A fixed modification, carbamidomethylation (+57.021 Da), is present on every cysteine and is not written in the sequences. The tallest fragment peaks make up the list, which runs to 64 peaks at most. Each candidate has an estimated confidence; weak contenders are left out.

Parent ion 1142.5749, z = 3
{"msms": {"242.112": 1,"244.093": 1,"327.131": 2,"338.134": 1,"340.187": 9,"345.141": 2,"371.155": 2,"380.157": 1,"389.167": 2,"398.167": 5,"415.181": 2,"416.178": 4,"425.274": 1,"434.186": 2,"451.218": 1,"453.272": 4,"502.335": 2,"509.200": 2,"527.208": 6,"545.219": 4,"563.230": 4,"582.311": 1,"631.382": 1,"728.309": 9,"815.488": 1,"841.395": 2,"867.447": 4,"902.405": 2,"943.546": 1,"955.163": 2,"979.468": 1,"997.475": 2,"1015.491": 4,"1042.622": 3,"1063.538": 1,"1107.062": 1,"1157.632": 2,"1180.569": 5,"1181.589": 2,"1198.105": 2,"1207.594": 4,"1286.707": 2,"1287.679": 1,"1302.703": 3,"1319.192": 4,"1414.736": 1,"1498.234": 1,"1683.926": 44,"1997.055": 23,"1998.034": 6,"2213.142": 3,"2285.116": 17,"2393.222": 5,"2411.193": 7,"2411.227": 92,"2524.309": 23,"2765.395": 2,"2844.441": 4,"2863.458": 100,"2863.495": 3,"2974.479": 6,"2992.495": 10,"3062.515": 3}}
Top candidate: SSSTAEPELLPTSEPTDPATKEDVQAIETILR
Estimated confidence: 0.99
Mods: none
Chemical formula: C146H241N37O57
Monoisotopic mass: 3424.7097 Da
Precursor error: -2.0 ppm
Share of listed intensity explained: 58%
Bonds covered: 16 of 31
Protein: Transport protein USO1 (SMACR_09359, A0A8S8ZFR5)
Protein's organism: Sordaria macrospora
Order taken from the database: S1-A5, P7-E8, P11-T12, P15-D17, P18-K21, A26-I27, T29-R32
Explained peaks: 2411.23 [y22]; 1683.93 [y15]; 1997.06 [y18]; 2524.31 [y23]; 2992.50 [y27]; 340.19 [int(PEL)]; 2974.48 [y27-H2O]; 2393.22 [y22-H2O]; 453.27 [int(PELL)]; 416.18 [b5-H2O]; 545.22 [b6-H2O]; 1015.49 [b10]; 563.23 [b6]; 1319.19 [y24^2+]; 1042.62 [y9]; 2213.14 [y20]; 2863.50 [y26]; 345.14 [b4-H2O]; 1157.63 [y10]; 902.41 [b9]; 434.19 [b5]; 1286.71 [y11]; 997.48 [b10-H2O]; 389.17 [int(STAE)]; 502.34 [y4]; 415.18 [int(PTSE)]; 815.49 [y7]; 943.55 [y8]; 1107.06 [y20^2+]; 244.09 [b3-H2O]; 425.27 [int(LLPT)]; 1063.54 [y19^2+]; 631.38 [y5]

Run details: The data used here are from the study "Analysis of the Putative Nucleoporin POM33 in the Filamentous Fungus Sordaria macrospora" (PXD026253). Sample species: Sordaria macrospora. Sample details: material: mycelium; medium: biomalt maize medium (BMM), liquid; time: 3 days growth; extract: anti-TagRFP-T pulldown, in-gel tryptic digest. Digestion of the proteins employed trypsin. Which instrument? Q Exactive HF. Note that fragments of known charge are reported as if singly charged.